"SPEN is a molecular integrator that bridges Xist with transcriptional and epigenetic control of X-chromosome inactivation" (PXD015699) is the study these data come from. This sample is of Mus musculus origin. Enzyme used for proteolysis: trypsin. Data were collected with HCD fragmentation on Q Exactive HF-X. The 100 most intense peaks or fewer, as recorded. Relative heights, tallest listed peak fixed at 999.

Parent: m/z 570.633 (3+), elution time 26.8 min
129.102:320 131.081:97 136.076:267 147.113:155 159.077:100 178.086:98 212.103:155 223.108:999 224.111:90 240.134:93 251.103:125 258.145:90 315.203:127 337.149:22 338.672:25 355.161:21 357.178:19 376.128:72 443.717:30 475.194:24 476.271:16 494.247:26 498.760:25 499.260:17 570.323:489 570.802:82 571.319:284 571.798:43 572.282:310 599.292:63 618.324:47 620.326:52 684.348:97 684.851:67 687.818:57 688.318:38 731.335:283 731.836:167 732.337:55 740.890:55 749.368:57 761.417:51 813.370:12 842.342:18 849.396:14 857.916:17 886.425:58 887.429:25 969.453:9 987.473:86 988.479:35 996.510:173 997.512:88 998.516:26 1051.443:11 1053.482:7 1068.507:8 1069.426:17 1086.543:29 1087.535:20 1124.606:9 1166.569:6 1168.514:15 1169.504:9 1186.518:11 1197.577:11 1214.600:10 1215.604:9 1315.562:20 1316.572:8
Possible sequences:
1. ASALDQKPQAAQGEPAK - probable
Chemical formula: C72H120N22O26; Calculated monoisotopic mass: 1708.8744 Da; Intensity explained: 26%; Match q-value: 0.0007; Source protein: Msx2-interacting protein (Spen, Q62504)
Annotation: y1-H2O at 129.102, a2 at 131.081, y1 at 147.113, b2 at 159.077, b3-H2O at 212.103, y3 at 315.203, internal GEPA at 355.161, internal LDQ at 357.178, y10++ at 498.760, y10++ isotope at 499.260, y12-NH3++ at 618.324, y13++ at 684.348, y13++ isotope at 684.851, y14++ at 740.890, y10 at 996.510, y10 isotope at 997.512, y10 2nd isotope at 998.516, y11 at 1124.606